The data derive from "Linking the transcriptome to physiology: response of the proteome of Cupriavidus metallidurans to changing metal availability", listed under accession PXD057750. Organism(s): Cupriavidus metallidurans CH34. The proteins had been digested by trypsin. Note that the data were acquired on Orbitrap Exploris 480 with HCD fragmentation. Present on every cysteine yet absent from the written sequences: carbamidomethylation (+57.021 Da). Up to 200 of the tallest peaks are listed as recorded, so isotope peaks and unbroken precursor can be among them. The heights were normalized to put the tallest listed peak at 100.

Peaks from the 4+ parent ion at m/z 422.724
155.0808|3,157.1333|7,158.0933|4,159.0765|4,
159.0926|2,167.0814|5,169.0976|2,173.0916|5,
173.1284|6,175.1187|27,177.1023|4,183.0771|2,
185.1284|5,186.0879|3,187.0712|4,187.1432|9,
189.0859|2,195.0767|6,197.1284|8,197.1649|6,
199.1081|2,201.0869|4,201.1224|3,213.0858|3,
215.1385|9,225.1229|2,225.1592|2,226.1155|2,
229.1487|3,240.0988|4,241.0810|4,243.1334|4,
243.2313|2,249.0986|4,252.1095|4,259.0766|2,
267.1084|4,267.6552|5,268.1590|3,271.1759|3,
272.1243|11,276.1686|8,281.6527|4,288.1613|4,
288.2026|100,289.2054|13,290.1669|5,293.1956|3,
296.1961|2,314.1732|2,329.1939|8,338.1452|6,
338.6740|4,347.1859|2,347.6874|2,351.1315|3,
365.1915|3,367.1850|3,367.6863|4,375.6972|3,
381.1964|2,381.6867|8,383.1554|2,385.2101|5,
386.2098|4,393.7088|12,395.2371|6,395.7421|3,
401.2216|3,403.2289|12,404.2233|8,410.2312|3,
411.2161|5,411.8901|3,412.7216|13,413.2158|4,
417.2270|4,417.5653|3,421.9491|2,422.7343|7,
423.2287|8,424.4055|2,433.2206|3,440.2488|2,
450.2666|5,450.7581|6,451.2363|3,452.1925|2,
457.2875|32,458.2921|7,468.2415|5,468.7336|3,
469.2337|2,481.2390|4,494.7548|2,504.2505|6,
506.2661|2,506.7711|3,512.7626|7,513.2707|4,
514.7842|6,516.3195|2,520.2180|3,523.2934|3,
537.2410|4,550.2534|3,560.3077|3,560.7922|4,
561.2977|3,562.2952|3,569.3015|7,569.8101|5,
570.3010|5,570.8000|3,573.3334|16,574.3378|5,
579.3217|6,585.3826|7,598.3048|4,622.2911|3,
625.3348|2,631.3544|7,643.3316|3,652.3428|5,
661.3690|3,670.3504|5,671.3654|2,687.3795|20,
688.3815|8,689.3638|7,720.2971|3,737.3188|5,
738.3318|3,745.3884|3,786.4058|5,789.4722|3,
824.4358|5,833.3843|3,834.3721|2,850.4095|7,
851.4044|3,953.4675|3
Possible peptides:
* AAELEEQQGFKPGRK | probable, 90%
PTMs: none
Molecular formula: C73H118N22O24
Explained intensity: 13%
Cleavages seen: 6 of 14
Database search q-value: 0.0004
From protein: Recombination-associated protein RdgC (rdgC, Q1LIS0)
Peak labels:
m/z 457.29: y4
m/z 272.12: b3
m/z 585.38: y5
m/z 458.29: y4 isotope
m/z 395.24: y7++
m/z 514.78: y9-NH3++
m/z 450.76: y8-NH3++
m/z 652.34: y11++
m/z 385.21: b4
m/z 229.15: y4++
m/z 523.29: y9++
m/z 643.33: y11-H2O++
m/z 395.74: y7++ isotope
m/z 293.20: y5++
m/z 789.47: y7
Likely also present: KLAEHNGIDIR/3 at m/z 422.57, with y1 175.12, y2 288.20, y3 403.23, y5 573.33, b5 579.32, y6 687.38, y7 824.44